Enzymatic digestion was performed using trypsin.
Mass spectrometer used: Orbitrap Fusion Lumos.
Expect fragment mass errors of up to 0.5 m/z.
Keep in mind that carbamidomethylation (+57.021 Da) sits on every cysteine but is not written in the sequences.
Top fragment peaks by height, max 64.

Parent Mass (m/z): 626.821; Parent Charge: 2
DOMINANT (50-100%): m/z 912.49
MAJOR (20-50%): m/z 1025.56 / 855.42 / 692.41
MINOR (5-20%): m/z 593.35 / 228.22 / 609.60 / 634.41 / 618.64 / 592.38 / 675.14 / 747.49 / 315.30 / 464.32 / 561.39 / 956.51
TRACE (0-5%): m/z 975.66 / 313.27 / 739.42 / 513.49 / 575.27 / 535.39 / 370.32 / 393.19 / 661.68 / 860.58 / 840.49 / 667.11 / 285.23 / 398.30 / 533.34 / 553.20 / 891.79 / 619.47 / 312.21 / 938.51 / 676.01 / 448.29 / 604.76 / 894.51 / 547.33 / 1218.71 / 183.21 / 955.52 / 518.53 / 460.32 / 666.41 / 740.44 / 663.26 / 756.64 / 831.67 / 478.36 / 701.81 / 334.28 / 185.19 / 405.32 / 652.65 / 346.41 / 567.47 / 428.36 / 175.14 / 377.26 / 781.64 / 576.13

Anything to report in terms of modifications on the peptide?
No, there is none to report.

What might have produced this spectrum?
AGVIGYVESMAR
Certainty: 99%
Could also be: none found

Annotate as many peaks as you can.
175.14 y1 | 228.22 b3 | 313.27 a4 | 370.32 a5 | 377.26 y3 | 398.30 b5 | 464.32 y4 | 513.49 y9^2 | 533.34 a6 | 561.39 b6 | 575.27 y5-H2O | 576.13 y5-H2O iso1 | 593.35 y5 | 692.41 y6 | 855.42 y7 | 894.51 y8-H2O | 912.49 y8 | 1025.56 y9

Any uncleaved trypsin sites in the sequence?
Missed cleavages: none.

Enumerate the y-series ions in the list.
y1, y3, y4, y5, y6, y7, y8 and y9.

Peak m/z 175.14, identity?
For m/z 175.14, the assignment is y1: the last residue (R), charge 1+.

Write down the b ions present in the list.
b3, b5 and b6.